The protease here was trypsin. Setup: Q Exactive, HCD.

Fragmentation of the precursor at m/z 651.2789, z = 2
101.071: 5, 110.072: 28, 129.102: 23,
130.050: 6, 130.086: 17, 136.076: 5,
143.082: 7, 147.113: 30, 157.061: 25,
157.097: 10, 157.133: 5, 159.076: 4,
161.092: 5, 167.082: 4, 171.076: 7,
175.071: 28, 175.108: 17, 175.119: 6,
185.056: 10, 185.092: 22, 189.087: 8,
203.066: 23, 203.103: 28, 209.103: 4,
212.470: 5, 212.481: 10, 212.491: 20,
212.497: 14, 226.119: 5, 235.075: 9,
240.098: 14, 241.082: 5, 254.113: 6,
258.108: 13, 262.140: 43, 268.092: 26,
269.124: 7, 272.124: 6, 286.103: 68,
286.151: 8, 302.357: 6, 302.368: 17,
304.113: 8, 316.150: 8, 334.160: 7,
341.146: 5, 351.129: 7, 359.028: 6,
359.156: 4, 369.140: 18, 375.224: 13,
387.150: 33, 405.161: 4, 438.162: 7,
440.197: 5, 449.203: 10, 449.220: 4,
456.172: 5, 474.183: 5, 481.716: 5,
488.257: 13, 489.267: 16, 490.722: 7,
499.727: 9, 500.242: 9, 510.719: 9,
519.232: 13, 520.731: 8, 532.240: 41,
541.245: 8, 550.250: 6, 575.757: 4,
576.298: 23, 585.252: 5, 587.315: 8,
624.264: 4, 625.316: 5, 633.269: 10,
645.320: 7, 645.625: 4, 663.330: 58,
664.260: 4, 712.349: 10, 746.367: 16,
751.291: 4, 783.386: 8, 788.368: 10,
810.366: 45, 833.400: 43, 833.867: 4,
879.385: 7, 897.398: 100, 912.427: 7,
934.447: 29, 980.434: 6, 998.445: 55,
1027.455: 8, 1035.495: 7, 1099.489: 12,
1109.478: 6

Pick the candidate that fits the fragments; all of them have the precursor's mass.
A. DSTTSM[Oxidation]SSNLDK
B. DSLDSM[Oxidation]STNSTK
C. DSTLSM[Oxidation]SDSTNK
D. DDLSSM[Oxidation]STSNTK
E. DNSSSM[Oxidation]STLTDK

Answer: A

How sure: 99%
Peak assignments: 129.102 y1-H2O, 130.086 y1-NH3, 147.113 y1, 161.092 int. ST-CO, 171.076 int. ST-H2O, 175.071 a2, 175.108 int. TT-CO, 185.056 b2-H2O, 185.092 int. TT-H2O, 189.087 int. ST, 203.066 b2, 203.103 int. TT, 235.075 int. SM[Oxidation], 262.140 y2, 286.103 b3-H2O, 304.113 b3, 375.224 y3, 387.150 b4-H2O, 405.161 b4, 440.197 y8-H2O++, 449.203 y8++, 474.183 b5-H2O, 489.267 y4, 490.722 y9-H2O++, 499.727 y9++, 541.245 y10-H2O++, 550.250 y10++, 576.298 y5, 585.252 y11-NH3++, 645.320 y6-H2O, 663.330 y6, 746.367 y7-CH4SO, 810.366 y7, 833.400 y8-CH4SO, 879.385 y8-H2O, 897.398 y8, 934.447 y9-CH4SO, 980.434 y9-H2O, 998.445 y9, 1035.495 y10-CH4SO, 1099.489 y10